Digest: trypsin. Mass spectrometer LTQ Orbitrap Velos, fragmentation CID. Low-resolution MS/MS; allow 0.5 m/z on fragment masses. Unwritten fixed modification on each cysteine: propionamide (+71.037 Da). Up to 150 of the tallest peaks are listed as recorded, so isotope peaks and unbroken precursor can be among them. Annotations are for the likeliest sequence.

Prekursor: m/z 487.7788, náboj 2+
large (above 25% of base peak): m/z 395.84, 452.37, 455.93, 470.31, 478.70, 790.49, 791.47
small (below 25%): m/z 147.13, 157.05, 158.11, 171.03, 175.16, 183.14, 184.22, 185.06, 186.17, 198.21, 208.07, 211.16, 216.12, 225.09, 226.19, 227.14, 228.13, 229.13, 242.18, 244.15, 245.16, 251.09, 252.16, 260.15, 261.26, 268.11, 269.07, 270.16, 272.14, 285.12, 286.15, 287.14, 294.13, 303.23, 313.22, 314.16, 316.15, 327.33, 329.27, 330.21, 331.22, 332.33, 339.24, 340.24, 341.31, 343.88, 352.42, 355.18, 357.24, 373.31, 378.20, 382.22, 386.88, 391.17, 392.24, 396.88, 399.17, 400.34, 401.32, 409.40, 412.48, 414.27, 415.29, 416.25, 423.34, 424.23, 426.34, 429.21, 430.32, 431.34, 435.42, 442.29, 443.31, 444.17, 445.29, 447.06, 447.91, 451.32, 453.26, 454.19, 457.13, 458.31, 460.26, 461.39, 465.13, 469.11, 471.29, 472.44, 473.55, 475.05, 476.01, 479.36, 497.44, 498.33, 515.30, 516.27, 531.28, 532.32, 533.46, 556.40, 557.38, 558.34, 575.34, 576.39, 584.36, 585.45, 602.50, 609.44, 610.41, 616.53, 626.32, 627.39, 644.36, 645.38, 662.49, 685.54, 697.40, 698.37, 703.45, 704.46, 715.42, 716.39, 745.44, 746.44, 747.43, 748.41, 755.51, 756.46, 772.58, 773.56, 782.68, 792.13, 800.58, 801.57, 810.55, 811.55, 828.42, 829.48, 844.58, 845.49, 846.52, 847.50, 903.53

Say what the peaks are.
147.13  y1 +K
260.15  y2 +I
331.22  y3 +A
460.26  y4 +E
575.34  y5 +D
703.45  y6 +K
790.49  y7 +S
395.84  y7²⁺
452.37  y8²⁺ +I
185.06  b2 +AI
272.14  b3 +S
400.34  b4 +K
515.30  b5 +D
644.36  b6 +E
715.42  b7 +A
828.42  b8 +I
313.22  y3-H2O
442.29  y4-H2O
557.38  y5-H2O
626.32  b6-H2O
810.55  b8-H2O
157.05  a2
478.70  precursor-H2O²⁺
401.32  b4 isotope
461.39  y4 isotope
516.27  b5 isotope
558.34  y5-H2O isotope
576.39  y5 isotope
627.39  b6-H2O isotope
645.38  b6 isotope
704.46  y6 isotope
716.39  b7 isotope
791.47  y7 isotope
811.55  b8-H2O isotope
829.48  b8 isotope

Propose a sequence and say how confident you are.
#1 AISKDEAIK (confident, 99%)

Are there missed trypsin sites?
Missed cleavage count: 1; located after K4.

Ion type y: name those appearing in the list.
y1, y2, y3, y4, y5, y6, y7 and y8.

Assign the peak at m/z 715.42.
Ion b7 is the peak at m/z 715.42: the first 7 residues (AISKDEA), charge 1+.